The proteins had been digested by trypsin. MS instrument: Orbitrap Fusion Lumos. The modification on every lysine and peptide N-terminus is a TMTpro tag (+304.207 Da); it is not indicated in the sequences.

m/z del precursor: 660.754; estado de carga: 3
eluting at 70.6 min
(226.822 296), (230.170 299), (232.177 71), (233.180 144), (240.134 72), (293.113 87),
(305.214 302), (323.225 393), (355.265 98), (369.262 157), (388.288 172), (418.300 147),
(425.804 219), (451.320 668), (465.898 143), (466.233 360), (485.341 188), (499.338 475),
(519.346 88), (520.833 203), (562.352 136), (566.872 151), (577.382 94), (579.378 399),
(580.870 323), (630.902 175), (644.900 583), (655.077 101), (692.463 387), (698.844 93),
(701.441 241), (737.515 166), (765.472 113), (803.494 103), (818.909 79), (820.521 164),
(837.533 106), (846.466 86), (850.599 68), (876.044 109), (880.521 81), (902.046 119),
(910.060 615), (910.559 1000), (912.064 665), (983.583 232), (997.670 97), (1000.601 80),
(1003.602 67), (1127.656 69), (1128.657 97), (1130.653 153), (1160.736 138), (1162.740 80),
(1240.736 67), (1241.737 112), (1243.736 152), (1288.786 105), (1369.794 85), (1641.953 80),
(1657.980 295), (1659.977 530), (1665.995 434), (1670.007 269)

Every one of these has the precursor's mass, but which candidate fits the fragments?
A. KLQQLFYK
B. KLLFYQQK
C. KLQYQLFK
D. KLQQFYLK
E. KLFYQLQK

Answer E: KLFYQLQK. The b and y ion matches total 8 for A, 10 for B, 8 for C, 8 for D and 19 for E.

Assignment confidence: near certain
Annotation:
mz,ion
305.214,cleaved tag
369.262,b1++
425.804,b2++
451.320,y1
499.338,b3++
562.352,y2-NH3
579.378,y2
580.870,b4++
644.900,b5++
655.077,parent-NH3+++
692.463,y3
701.441,b6++
737.515,b1
765.472,b7++
803.494,y4-NH3
820.521,y4
850.599,b2
983.583,y5
997.670,b3
1130.653,y6
1160.736,b4
1243.736,y7
1288.786,b5